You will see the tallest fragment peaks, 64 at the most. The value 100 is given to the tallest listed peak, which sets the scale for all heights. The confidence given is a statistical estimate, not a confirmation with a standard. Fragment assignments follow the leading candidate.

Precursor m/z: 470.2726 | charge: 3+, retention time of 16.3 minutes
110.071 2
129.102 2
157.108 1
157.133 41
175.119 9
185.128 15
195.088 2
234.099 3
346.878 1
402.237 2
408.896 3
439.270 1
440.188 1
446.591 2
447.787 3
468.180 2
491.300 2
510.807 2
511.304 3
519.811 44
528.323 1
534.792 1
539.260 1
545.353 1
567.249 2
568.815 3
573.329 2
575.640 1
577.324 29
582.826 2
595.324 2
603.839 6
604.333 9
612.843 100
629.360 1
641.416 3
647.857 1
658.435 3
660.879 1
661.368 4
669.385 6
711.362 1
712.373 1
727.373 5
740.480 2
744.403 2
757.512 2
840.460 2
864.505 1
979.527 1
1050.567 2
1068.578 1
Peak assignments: 175.119: y1 +R; 545.353: y4 +TIR; 658.435: y5 +I; 447.787: y7^2 +HV; 491.300: y8^2 +S; 519.811: y9^2 +G; 577.324: y10^2 +D; 612.843: y11^2 +A; 408.896: y11^3; 669.385: y12^2 +L; 446.591: y12^3; 185.128: b2 +AL; 157.108: y1-18; 528.323: y4-17; 740.480: y6-17; 439.270: y7-17^2; 510.807: y9-18^2; 568.815: y10-17^2; 603.839: y11-18^2; 604.333: y11-17^2; 660.879: y12-17^2; 157.133: a2; 110.071: imm(H)
Best match: ALADGSHVITIRR - near certain
Modifications: none
Chemical formula: C60H105N21O18
Monoisotopic mass: 1407.7946 Da
Cleavages seen: 9 of 12
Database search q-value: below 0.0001
Measured neutral mass: 1407.796 Da
Stretches of unproven order: H7-V8, T10-R12

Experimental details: The sample analysed here came from Akkermansia muciniphila ATCC BAA-835. Experimental condition: strain: MucT (ATCC BAA-835); material: cells; medium: basal medium; treatment: vehicle control; time: 21 h. Digestion: trypsin. Peptides were fragmented with HCD and the spectra were recorded on Orbitrap Exploris 480.